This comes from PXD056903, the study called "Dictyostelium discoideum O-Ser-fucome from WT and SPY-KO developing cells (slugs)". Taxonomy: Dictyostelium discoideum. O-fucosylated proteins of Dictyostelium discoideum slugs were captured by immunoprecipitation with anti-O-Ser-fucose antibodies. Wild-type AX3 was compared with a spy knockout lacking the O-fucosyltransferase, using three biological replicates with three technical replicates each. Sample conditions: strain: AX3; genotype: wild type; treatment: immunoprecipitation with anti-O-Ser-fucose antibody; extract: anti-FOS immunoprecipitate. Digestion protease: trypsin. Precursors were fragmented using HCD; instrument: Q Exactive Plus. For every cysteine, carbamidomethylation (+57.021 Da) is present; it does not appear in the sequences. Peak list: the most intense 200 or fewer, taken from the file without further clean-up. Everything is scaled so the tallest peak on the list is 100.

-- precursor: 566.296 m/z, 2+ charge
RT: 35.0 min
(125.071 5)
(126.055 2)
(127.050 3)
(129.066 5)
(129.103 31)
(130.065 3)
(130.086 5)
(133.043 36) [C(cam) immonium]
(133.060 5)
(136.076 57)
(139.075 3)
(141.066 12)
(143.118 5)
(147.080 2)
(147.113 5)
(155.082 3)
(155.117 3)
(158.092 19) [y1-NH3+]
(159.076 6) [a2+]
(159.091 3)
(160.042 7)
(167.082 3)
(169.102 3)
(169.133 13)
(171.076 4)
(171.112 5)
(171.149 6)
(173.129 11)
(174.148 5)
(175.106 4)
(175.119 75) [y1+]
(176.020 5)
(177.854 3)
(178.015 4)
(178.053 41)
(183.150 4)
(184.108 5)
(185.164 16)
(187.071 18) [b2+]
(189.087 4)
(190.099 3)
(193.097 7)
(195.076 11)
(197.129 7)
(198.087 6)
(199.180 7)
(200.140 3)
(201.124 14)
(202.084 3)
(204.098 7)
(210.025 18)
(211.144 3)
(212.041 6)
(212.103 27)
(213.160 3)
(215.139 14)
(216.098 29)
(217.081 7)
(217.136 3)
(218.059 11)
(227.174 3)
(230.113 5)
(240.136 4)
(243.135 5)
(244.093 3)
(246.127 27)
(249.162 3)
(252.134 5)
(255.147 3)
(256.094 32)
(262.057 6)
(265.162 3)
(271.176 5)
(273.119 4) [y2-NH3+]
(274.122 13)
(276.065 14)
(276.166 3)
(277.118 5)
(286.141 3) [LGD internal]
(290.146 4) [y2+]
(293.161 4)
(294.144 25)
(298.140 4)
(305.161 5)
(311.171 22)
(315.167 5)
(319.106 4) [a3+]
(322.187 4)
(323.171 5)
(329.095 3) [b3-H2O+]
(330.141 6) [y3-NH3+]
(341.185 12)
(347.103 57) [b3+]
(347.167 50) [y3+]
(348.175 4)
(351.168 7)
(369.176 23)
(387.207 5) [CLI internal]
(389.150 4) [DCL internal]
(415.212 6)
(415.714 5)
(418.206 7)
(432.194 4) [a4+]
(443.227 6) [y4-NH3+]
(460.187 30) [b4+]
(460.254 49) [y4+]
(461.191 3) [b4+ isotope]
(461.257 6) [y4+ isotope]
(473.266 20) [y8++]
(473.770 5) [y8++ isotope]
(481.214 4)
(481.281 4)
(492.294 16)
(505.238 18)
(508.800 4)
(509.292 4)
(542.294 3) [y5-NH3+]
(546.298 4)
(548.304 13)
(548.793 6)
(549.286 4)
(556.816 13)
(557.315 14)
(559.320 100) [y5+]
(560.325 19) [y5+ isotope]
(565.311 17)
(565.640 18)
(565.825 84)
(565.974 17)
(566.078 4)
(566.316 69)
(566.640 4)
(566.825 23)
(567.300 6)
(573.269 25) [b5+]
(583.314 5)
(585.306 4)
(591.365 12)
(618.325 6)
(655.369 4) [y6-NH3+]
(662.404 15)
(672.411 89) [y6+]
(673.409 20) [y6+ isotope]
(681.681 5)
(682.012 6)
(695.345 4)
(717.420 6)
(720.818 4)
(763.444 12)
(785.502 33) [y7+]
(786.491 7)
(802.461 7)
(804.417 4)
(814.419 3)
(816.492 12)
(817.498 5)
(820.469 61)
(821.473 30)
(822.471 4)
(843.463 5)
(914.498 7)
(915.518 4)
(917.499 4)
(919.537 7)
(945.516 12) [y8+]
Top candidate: ADCLIVLGDR, high
Modified residues: only the fixed ones
Molecular formula: C47H82N14O16S
Matched intensity: 35%
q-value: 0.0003
Species: Dictyostelium discoideum
Neutral mass: 1130.577 Da
Residues the ladder does not order: A1-D2
Probably co-isolated: NPVGTAVAVFR/2 at m/z 565.82, with b2+ 212.103, b3+ 311.171, y2+ 322.187, y4+ 492.294, y5+ 591.365, y6+ 662.404, y7+ 763.444, y8+ 820.469, y9+ 919.537